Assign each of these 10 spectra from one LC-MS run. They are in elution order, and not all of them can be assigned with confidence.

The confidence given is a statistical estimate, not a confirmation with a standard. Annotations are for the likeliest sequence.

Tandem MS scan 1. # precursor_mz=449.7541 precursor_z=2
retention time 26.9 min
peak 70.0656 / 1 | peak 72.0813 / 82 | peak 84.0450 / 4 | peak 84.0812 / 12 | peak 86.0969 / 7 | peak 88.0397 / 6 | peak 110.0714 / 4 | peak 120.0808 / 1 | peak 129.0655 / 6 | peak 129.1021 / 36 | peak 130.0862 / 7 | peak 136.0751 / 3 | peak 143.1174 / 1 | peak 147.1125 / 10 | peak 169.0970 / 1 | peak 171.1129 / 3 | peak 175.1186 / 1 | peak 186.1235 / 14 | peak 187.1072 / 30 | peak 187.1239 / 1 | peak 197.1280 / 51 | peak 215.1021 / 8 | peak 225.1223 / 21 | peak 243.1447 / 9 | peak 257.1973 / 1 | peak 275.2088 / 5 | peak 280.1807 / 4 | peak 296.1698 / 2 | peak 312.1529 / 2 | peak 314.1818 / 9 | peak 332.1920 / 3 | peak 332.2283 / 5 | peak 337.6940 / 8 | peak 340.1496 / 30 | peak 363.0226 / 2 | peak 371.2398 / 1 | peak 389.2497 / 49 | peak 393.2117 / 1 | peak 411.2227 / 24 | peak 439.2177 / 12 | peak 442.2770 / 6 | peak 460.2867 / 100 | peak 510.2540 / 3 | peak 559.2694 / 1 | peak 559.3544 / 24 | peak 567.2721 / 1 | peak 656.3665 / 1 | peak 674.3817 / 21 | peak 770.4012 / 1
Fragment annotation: no assignments
Leading candidate: no peptide assigned

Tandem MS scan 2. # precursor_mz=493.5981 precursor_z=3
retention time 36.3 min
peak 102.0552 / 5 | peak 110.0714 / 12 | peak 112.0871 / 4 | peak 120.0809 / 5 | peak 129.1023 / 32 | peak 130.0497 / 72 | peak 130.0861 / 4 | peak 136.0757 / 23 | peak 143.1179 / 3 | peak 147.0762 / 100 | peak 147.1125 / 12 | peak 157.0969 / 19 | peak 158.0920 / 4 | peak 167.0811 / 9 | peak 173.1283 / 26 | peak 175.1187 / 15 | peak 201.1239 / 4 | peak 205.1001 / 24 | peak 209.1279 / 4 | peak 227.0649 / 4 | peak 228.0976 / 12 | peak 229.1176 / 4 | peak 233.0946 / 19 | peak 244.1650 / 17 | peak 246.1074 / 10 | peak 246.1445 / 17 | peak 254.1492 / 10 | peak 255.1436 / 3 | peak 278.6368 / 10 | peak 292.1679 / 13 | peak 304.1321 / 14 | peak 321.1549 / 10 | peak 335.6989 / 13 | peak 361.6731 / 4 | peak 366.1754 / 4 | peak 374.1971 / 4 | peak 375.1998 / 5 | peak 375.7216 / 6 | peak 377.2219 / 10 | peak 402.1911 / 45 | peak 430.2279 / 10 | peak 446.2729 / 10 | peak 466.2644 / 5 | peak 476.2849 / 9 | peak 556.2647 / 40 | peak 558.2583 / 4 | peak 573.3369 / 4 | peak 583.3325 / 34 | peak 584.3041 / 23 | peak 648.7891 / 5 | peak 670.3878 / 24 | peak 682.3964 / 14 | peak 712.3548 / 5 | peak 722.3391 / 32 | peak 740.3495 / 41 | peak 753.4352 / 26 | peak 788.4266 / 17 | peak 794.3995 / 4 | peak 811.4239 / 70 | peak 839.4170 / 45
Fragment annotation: no assignments
Leading candidate: unidentified

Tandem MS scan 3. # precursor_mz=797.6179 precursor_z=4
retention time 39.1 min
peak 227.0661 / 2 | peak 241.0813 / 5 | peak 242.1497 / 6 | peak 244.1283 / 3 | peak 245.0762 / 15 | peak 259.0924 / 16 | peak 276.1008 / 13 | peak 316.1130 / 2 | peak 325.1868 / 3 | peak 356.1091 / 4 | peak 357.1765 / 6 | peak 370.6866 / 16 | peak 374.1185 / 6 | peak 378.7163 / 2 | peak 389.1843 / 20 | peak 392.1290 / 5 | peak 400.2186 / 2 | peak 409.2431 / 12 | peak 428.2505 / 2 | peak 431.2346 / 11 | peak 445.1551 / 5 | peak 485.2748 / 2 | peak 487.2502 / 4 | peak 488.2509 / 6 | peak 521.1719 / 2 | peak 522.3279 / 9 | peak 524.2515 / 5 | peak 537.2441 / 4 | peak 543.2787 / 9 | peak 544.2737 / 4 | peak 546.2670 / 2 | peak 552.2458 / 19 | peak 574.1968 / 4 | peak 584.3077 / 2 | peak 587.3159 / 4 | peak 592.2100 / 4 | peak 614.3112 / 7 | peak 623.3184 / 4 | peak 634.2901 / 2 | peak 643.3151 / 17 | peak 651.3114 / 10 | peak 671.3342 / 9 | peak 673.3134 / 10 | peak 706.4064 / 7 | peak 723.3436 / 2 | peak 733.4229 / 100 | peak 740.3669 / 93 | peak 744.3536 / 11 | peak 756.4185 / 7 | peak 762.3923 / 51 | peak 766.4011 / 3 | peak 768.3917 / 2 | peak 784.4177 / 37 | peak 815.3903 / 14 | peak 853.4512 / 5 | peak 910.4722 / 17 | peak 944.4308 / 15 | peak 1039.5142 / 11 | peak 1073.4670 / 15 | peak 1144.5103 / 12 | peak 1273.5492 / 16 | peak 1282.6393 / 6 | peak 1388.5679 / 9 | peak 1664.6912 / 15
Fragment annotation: no assignments
Leading candidate: unknown

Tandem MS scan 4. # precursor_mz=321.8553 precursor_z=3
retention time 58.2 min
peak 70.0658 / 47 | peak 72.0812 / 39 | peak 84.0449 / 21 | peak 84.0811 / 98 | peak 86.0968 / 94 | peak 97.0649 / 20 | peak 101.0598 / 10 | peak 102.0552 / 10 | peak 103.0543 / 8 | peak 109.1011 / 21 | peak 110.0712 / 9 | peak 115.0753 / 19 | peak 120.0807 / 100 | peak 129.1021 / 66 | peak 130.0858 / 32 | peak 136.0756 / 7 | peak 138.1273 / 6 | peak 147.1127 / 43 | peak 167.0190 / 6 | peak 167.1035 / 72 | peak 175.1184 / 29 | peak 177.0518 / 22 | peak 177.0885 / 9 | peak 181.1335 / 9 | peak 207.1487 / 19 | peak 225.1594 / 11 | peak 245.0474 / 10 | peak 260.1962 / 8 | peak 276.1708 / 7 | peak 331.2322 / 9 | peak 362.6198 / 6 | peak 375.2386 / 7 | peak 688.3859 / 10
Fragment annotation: 147.1127 (y1), 260.1962 (y2), 331.2322 (y3), 688.3859 (y6), 276.1708 (b2), 375.2386 (b3), 129.1021 (y1-H2O), 130.0858 (y1-NH3), 72.0812 (V immonium), 84.0449 (E-H2O immonium), 84.0811 (K-NH3 immonium), 86.0968 (L/I immonium), 102.0552 (E immonium), 120.0807 (F immonium)
Leading candidate: FKVEEAIK, 85%
Error: +0.4 ppm | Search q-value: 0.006

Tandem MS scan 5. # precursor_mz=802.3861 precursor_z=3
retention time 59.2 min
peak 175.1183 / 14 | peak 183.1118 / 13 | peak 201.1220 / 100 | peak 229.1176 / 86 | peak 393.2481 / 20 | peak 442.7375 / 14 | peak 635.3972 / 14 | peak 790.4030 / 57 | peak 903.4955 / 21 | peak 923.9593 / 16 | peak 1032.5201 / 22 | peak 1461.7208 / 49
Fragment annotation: 790.4030 (y7), 903.4955 (y8), 1032.5201 (y9), 1461.7208 (y13), 923.9593 (y17^2+), 229.1176 (b2), 201.1220 (a2)
Leading candidate: VEENSTNGLTAEQELGSNKQEK, 90%
Error: +0.4 ppm | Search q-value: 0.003

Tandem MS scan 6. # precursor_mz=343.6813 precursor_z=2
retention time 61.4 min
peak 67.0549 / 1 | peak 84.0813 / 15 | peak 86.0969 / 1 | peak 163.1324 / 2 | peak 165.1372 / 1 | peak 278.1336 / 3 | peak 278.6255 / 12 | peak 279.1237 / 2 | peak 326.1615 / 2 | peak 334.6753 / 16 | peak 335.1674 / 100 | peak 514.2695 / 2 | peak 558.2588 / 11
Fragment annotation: no assignments
Leading candidate: no confident match

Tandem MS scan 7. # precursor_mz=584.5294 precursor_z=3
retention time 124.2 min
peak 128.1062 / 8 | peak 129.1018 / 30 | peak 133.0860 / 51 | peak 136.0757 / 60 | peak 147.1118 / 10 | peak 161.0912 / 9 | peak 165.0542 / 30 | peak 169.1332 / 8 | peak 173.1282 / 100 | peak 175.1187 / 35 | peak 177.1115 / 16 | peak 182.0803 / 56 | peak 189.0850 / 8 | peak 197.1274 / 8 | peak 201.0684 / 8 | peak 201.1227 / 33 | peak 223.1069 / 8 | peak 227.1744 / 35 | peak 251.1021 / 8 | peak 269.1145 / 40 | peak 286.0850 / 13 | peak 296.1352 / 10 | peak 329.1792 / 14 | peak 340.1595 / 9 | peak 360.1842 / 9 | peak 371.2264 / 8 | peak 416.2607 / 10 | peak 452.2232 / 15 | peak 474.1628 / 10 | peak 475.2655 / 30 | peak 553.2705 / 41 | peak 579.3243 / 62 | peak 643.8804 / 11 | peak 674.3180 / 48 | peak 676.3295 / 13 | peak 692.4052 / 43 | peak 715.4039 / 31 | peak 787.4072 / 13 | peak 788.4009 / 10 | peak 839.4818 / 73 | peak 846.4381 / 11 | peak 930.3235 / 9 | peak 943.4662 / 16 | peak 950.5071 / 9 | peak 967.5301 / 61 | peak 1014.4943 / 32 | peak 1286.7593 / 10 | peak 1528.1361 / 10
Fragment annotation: no assignments
Leading candidate: not identified

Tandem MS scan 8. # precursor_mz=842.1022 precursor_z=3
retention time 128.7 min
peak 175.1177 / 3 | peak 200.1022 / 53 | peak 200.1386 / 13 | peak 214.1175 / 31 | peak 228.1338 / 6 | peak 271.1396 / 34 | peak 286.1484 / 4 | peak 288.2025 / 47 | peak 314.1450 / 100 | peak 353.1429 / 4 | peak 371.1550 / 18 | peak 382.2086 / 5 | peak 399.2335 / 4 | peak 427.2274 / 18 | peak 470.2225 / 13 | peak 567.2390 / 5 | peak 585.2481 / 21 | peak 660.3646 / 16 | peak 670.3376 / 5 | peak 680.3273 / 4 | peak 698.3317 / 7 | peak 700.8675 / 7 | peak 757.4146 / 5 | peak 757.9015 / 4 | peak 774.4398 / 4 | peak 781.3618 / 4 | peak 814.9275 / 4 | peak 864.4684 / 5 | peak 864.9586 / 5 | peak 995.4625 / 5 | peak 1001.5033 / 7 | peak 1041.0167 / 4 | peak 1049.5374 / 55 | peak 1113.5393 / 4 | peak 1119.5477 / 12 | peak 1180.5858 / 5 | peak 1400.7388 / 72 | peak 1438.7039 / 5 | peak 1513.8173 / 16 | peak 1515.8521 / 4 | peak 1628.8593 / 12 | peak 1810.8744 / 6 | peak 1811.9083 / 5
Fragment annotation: no assignments
Leading candidate: no reliable match

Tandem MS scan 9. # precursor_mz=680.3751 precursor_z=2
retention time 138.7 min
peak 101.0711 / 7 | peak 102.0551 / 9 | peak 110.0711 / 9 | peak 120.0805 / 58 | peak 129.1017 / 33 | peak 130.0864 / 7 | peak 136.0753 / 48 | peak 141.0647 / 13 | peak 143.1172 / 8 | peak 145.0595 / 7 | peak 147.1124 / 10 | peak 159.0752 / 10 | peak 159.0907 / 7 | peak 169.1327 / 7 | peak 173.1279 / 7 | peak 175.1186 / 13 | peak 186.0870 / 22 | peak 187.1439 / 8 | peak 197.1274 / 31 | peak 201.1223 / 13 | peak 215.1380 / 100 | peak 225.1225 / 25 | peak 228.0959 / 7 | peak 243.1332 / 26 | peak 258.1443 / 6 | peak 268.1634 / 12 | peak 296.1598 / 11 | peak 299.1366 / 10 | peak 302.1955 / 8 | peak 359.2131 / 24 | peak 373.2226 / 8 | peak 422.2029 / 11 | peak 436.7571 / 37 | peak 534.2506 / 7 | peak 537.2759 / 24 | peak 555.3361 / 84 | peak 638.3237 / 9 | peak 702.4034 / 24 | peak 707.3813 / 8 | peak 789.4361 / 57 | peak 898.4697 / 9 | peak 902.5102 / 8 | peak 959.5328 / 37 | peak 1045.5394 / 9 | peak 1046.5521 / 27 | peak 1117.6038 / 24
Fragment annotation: no assignments
Leading candidate: not identified

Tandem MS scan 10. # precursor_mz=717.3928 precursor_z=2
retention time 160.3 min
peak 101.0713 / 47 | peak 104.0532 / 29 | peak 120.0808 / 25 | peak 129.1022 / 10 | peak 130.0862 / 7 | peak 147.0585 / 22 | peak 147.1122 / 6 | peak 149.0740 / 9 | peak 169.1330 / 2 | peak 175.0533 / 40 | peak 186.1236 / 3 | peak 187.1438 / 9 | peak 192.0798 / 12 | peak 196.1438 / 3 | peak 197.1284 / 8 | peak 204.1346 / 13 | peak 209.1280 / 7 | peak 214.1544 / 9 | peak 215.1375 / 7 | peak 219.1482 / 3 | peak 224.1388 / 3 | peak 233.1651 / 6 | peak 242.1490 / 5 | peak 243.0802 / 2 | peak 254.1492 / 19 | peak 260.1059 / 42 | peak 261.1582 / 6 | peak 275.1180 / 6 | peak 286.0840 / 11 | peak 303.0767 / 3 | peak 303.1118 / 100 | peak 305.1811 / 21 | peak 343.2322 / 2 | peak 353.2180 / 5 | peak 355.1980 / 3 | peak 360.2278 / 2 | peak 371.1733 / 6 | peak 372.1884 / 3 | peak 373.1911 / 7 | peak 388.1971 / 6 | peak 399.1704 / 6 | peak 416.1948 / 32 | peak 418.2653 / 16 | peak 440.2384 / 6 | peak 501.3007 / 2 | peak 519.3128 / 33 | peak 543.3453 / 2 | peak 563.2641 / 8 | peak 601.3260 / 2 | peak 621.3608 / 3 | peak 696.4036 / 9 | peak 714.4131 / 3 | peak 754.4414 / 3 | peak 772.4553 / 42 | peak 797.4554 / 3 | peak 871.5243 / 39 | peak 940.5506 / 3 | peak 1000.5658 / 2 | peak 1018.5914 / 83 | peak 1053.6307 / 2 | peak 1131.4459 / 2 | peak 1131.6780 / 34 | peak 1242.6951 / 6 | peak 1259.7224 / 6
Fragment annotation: no assignments
Leading candidate: unknown

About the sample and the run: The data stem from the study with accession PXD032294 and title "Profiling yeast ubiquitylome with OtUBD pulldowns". Organism: Saccharomyces cerevisiae. Recorded for this sample: material: whole cell lysate, affinity pulldown eluate; medium: YPD; time: mid-exponential phase. The proteins had been digested by trypsin. Spectrometer: Q Exactive.